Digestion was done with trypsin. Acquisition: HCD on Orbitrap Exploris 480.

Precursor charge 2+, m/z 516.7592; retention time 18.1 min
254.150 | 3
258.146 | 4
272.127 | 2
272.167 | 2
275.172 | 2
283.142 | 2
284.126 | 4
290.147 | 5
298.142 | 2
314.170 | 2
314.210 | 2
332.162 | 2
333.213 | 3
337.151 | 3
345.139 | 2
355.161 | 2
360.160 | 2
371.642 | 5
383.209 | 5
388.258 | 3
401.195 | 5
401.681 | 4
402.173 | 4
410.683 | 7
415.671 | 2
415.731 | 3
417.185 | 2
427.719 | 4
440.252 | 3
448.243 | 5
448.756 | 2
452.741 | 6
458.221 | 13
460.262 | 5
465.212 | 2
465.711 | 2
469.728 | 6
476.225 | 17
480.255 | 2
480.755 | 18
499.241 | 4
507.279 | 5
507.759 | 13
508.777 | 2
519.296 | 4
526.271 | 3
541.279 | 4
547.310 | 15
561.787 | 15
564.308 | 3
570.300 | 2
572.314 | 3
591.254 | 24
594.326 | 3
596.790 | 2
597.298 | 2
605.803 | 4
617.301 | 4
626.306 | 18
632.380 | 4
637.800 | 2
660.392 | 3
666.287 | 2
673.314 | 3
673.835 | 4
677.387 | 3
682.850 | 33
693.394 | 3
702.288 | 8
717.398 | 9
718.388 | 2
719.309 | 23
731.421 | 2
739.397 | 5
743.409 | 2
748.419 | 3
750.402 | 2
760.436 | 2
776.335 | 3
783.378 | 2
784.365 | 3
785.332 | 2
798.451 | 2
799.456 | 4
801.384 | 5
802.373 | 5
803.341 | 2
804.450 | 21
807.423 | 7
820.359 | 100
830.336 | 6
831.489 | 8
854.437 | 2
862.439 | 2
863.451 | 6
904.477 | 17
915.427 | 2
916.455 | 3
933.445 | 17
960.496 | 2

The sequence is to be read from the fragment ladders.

Precursor record: m/z 516.7592 | charge 2+ | neutral mass 1031.504 Da.

y ladder, starting at 19.018 for water plus a proton, read from the C-terminus:
y2 290.147: +271.129 = a gap that fits D + R (order open)
y3 476.225: +186.078 = W
y4 591.254: +115.029 = D
y5 719.309: +128.055 = Q
y6 820.359: +101.050 = T
y7 933.445: +113.086 = L/I
Whole peptide (MH+) minus the last y ion: 99.07 = V

From these steps alone: VLTQDW[271.129 Da]. L = Leu or Ile.

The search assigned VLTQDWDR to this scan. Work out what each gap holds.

271.129: DR, 271.128 by calculation
Total: 1031.504 Da calculated, 1031.504 Da from the precursor.

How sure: 0.99
Peak annotations: 290.147 is y2, 314.210 is b3, 345.139 is TQD internal, 360.160 is y5^2+, 401.681 is y6-H2O^2+, 402.173 is y6-NH3^2+, 410.683 is y6^2+, 458.221 is y3-H2O, 476.225 is y3, 507.759 is precursor-H2O^2+, 591.254 is y4, 702.288 is y5-NH3, 719.309 is y5, 803.341 is y6-NH3, 820.359 is y6, 915.427 is y7-H2O, 933.445 is y7
Looks chimeric with: AEAQLMLQK/2 at m/z 516.28, with 272.127 is b3, 275.172 is y2, 388.258 is y3, 519.296 is y4, 632.380 is y5, 760.436 is y6